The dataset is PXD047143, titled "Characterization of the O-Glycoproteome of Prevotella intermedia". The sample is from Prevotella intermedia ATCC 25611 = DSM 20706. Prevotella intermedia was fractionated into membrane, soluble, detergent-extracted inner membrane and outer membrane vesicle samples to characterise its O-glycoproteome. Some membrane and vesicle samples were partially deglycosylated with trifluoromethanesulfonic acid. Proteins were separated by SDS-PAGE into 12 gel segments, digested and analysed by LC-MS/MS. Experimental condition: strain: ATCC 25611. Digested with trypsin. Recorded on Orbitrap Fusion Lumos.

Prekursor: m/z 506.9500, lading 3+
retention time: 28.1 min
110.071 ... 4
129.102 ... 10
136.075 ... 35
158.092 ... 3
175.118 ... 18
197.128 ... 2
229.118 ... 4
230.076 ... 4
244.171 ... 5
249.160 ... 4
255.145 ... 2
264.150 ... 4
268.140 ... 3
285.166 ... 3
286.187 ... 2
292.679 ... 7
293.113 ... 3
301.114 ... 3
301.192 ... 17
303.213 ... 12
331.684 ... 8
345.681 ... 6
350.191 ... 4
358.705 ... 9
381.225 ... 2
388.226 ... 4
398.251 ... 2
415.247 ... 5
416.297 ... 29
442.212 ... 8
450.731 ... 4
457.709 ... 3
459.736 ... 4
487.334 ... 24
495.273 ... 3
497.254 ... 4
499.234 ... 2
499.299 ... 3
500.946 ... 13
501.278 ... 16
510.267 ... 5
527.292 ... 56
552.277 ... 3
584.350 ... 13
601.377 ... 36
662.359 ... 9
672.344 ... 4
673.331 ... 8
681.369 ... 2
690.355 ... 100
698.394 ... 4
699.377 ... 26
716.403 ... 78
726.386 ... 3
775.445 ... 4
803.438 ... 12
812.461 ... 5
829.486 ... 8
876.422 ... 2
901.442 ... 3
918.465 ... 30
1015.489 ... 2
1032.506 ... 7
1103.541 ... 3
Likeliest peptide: QRIEYIDNALKR
Probability correct: 0.99
Mods: none
Molecular formula: C66H111N21O20
Error: -2.1 ppm
Share of listed intensity explained: 92%
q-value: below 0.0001
Residues whose order the peaks leave open: Q1-R2
Annotated peaks:
136.075,imm. Y
158.092,y1-17
175.118,y1
229.118,internal ID
230.076,internal DN
244.171,y4^2
255.145,b4-18^2
264.150,b4^2
268.140,b2-17
285.166,b2
286.187,y2-17
292.679,y5-17^2
293.113,internal EY
301.114,internal DNA
301.192,y5^2
303.213,y2
345.681,b5^2
350.191,y6-17^2
358.705,y6^2
381.225,b3-17
398.251,b3
415.247,y7^2
416.297,y3
450.731,b7-18^2
459.736,b7^2
487.334,y4
499.299,a4
500.946,precursor-18^3
501.278,precursor-17^3
510.267,b4-17
527.292,b4
552.277,b9^2
584.350,y5-17
601.377,y5
662.359,a5
672.344,b5-18
673.331,b5-17
690.355,b5
698.394,y6-18
699.377,y6-17
716.403,y6
775.445,a6
803.438,b6
812.461,y7-17
829.486,y7
901.442,b7-17
918.465,b7
1015.489,b8-17
1032.506,b8
1103.541,b9